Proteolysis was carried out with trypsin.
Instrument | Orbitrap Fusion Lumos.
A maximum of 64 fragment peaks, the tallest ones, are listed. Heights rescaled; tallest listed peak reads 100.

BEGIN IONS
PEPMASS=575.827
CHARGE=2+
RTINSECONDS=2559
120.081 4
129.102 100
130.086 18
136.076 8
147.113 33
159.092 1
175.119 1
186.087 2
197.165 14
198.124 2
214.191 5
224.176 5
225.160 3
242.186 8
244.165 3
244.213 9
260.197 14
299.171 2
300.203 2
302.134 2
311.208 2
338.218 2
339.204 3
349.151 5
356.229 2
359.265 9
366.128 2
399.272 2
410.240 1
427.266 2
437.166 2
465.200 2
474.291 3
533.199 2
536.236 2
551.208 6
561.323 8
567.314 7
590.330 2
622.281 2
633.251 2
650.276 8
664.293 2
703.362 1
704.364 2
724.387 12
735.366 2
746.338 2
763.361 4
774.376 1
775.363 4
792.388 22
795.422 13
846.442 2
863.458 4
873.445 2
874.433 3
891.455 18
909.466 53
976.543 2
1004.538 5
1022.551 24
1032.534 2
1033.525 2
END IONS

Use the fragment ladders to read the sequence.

The precursor at m/z 575.827, charge 2+, has a neutral mass of 1149.639 Da.

From a start of water plus a proton (19.018), the y ions read from the C-terminal end:
y1 147.113: +128.095 = K
y2 260.197: +113.084 = L/I
y3 359.265: +99.068 = V
y4 474.291: +115.026 = D
y5 561.323: +87.032 = S
y6 724.387: +163.064 = Y
y7 795.422: +71.035 = A
y8 909.466: +114.044 = N
y9 1022.551: +113.085 = L/I
From the final y ion to the full peptide (MH+): 128.10 = K

b-ion ladder, read starting at the N-terminus, from a single proton (1.007):
b2 242.186: +241.179 = possibly K + L/I (order not shown)
b3 356.229: +114.043 = N
b4 427.266: +71.037 = A
b5 590.330: +163.064 = Y
b7 792.388: +202.058 = possibly A + M, or D + S (order not shown)
b8 891.455: +99.067 = V
b9 1004.538: +113.083 = L/I
Gap from the last b ion to MH+ - H2O: 128.10 = K

Spectrum assigned to KINAYSDVLK (calc. 1149.639 Da). These steps cannot tell L from I.

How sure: confident, 99%
Identified fragments:
mz,ion
129.10,y1-H2O
909.47,y8
147.11,y1
1022.55,y9
792.39,b7
130.09,y1-NH3
891.46,b8
260.20,y2
795.42,y7
724.39,y6
359.27,y3
561.32,y5
242.19,b2
136.08,immonium Y
567.31,parent-NH3(2+)
224.18,b2-H2O
1004.54,b9
214.19,a2
349.15,internal-NAY
863.46,a8
775.36,b7-NH3
339.20,b3-NH3
874.43,b8-NH3
225.16,b2-NH3
474.29,y4
186.09,internal-NA
302.13,internal-SDV
356.23,b3
427.27,b4
366.13,internal-YSD
299.17,internal-INA
590.33,b5
976.54,a9
338.22,b3-H2O
873.45,b8-H2O
465.20,internal-YSDV
399.27,a4
437.17,internal-AYSD
410.24,b4-NH3
774.38,b7-H2O